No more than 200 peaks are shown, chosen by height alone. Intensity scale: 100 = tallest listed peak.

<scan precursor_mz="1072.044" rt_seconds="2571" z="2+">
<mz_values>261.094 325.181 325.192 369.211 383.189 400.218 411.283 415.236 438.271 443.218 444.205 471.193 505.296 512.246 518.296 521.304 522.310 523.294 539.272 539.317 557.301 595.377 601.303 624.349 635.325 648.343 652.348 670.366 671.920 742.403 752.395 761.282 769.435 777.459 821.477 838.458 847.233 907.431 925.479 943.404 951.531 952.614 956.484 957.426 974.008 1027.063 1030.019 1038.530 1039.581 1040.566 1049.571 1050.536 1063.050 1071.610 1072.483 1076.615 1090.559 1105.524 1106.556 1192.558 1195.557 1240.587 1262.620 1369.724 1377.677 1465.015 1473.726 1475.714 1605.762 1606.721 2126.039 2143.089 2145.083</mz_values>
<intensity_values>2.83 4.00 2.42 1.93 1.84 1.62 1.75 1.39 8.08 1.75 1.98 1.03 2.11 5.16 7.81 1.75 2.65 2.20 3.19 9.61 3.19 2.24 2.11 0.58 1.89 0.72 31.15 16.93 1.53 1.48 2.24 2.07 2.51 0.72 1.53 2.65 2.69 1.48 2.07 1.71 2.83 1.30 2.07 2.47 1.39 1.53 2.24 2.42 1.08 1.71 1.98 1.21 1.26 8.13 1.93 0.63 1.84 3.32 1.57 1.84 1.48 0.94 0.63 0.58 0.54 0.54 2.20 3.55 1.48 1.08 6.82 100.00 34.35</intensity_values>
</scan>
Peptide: PINITMPALSPTMEEGNLSK
Estimated confidence: fairly high
Could also be: none found
Mods: none
Chemical formula: C92H155N23O31S2
Calculated monoisotopic mass: 2142.0701 Da
Bonds covered: 9 of 19
Species: Brucella abortus
Fragment ions:
2143.089 p
652.348 b6-H2O
670.366 b6
539.317 b5
438.271 b4
518.296 y5
1105.524 y10
951.531 b9
838.458 b8
325.192 b3
1473.726 y14
1192.558 y11
521.304 b5-H2O
907.431 y8
1063.050 p-H2O++

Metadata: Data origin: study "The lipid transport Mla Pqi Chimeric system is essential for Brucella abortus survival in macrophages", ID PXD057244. Sample organism: Brucella abortus. Protein cleavage by trypsin. Acquisition was done on timsTOF Pro.